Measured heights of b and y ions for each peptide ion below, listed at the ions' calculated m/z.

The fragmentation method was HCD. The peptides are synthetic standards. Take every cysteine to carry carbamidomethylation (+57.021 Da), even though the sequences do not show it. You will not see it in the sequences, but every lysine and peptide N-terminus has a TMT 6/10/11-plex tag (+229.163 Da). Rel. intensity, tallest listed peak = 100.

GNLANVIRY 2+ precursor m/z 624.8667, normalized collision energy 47
182.081 / 1 "y(1)+"
287.192 / 8 "b(1)+"
338.182 / 5 "y(2)+"
401.235 / 38 "b(2)+"
451.266 / 4 "y(3)+"
514.319 / 55 "b(3)+"
534.330 / 1 "b(8)++"
550.335 / 4 "y(4)+"
585.356 / 53 "b(4)+"
664.378 / 2 "y(5)+"
699.399 / 100 "b(5)+"
735.415 / 4 "y(6)+"
798.467 / 14 "b(6)+"
848.499 / 2 "y(7)+"
962.542 / 2 "y(8)+"

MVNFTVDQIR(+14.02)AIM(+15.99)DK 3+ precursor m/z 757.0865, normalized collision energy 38
319.673 / 2 "y(3)++"
361.211 / 73 "b(1)+"
376.276 / 100 "y(1)+"
460.279 / 43 "b(2)+"
491.303 / 20 "y(2)+"
496.792 / 2 "y(6)++"
574.322 / 67 "b(3)+"
617.363 / 27 "y(8)++"
638.338 / 11 "y(3)+"
721.390 / 41 "b(4)+"
724.400 / 14 "b(10)++"
751.422 / 30 "y(4)+"
774.935 / 4 "y(11)++"
816.461 / 14 "b(12)++"
822.438 / 30 "b(5)+"
848.469 / 3 "y(12)++"
905.490 / 5 "y(13)++"
921.507 / 12 "b(6)+"
947.492 / 14 "b(14)++"
955.024 / 7 "y(14)++"
1036.533 / 44 "b(7)+"
1164.592 / 12 "b(8)+"
1277.676 / 6 "b(9)+"

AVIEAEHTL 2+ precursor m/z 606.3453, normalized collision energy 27
233.150 / 8 "y(2)+"
301.207 / 15 "b(1)+"
370.208 / 15 "y(3)+"
400.276 / 2 "b(2)+"
490.274 / 87 "b(7)++"
513.360 / 3 "b(3)+"
540.798 / 100 "b(8)++"
570.288 / 4 "y(5)+"
642.402 / 11 "b(4)+"
713.440 / 8 "b(5)+"
842.482 / 50 "b(6)+"
979.541 / 4 "b(7)+"